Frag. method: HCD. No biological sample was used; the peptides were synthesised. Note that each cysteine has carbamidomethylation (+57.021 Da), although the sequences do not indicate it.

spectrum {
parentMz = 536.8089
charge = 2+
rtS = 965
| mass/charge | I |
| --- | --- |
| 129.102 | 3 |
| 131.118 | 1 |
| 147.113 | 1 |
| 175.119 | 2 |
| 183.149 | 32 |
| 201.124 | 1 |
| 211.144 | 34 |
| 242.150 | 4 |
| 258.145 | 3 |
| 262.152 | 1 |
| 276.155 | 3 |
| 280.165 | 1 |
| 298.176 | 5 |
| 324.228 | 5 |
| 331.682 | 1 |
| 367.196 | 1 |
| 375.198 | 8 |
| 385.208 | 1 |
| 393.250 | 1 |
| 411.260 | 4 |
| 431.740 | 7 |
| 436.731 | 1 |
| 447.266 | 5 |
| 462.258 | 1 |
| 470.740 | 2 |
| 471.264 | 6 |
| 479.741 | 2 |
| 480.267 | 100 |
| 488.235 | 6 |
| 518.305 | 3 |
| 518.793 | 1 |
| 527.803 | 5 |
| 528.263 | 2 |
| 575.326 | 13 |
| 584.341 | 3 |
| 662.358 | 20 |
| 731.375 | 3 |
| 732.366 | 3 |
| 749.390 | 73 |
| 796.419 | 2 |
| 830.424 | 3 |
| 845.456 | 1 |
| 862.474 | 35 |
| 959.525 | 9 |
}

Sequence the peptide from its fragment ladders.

The precursor, m/z 536.8089 with charge state 2+, has neutral mass 1071.603 Da.

y ions read from the C-terminal end; the starting point is water plus a proton (19.018):
y1 175.119: +156.101 = R
y2 262.152: +87.033 = S
y4 447.266: +185.114 = a gap, perhaps G + K
y5 518.305: +71.039 = A
y6 575.326: +57.021 = G
y7 662.358: +87.032 = S
y8 749.390: +87.032 = S
y9 862.474: +113.084 = L/I
y10 959.525: +97.051 = P
The whole peptide (MH+) lies 113.09 above the last y ion, matching L/I

b ladder, read from the N-terminal end, beginning with a proton (1.007):
b2 211.144: +210.137 = a gap, perhaps L/I + P
b3 324.228: +113.084 = L/I
b4 411.260: +87.032 = S

These singly charged ions give only part of the sequence: LPLSSGA(185.114 Da)SR. Leu and Ile weigh the same, so both are written L.

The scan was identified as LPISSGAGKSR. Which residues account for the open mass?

185.114: GK, 185.116 by calculation
Peptide mass: 1071.604 Da (calculated).

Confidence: 99%
Peaks accounted for: y10^2+ = 480.267; y8 = 749.390; y9 = 862.474; b2 = 211.144; a2 = 183.149; y7 = 662.358; y6 = 575.326; y10 = 959.525; y8^2+ = 375.198; y9^2+ = 431.740; y10-H2O^2+ = 471.264; internal-PIS = 298.176; parent-H2O^2+ = 527.803; b3 = 324.228; y4 = 447.266; b4 = 411.260; y8-H2O = 731.375; y8-NH3 = 732.366; y5 = 518.305; y1 = 175.119; internal-PIS-H2O = 280.165; y2 = 262.152; y7^2+ = 331.682; internal-IS = 201.124; b4-H2O = 393.250; internal-PISS = 385.208